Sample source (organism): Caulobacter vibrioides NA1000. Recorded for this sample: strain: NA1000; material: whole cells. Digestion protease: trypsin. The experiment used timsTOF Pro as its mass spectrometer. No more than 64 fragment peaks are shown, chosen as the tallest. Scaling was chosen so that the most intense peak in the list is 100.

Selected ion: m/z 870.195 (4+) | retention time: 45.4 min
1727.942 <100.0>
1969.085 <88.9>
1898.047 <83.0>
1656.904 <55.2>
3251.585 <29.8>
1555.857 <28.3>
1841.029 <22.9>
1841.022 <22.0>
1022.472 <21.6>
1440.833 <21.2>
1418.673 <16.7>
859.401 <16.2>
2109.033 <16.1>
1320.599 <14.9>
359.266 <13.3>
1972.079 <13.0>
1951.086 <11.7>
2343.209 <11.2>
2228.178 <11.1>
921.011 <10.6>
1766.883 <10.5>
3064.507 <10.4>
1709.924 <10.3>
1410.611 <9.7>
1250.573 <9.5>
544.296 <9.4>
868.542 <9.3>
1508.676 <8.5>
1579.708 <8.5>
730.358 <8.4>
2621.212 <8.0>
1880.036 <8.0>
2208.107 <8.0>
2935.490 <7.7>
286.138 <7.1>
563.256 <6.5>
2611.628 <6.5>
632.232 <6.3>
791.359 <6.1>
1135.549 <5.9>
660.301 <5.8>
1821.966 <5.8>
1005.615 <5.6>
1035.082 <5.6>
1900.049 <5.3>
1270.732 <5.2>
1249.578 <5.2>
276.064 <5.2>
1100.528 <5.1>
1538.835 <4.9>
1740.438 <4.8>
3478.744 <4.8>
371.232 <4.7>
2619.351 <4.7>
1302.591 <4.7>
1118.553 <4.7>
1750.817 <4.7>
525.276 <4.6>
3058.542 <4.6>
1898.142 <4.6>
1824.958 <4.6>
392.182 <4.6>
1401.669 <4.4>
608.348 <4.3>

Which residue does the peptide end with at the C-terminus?
K, that is, lysine.

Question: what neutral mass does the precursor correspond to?
The neutral mass is 3476.751 Da, from (m/z − 1.00728) × 4.

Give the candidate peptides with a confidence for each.
LISTEGEEYLDC[Carbamidomethyl]VAGIATN[Deamidated]GLGHAHPALVEVLK [secure]

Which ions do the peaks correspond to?
276.064 -> DC[Carbamidomethyl] internal, 286.138 -> N[Deamidated]GL internal, 359.266 -> y3+, 392.182 -> YLD internal, 544.296 -> b5+, 730.358 -> b7+, 859.401 -> b8+, 868.542 -> y8+, 921.011 -> y18++, 1005.615 -> y9+, 1022.472 -> b9+, 1135.549 -> b10+, 1250.573 -> b11+, 1270.732 -> y12+, 1410.611 -> b12+, 1440.833 -> y14+, 1538.835 -> y15-NH3+, 1555.857 -> y15+, 1656.904 -> y16+, 1709.924 -> y17-H2O+, 1727.942 -> y17+, 1750.817 -> b16+, 1841.029 -> y18+, 1880.036 -> y19-H2O+, 1898.047 -> y19+, 1951.086 -> y20-H2O+, 1969.085 -> y20+, 2228.178 -> y22+, 2343.209 -> y23+, 2619.351 -> y25+, 3251.585 -> y31+

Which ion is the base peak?
That peak, m/z 1727.942, is y17+: the last 17 residues (ATNGLGHAHPALVEVLK), charge 1+.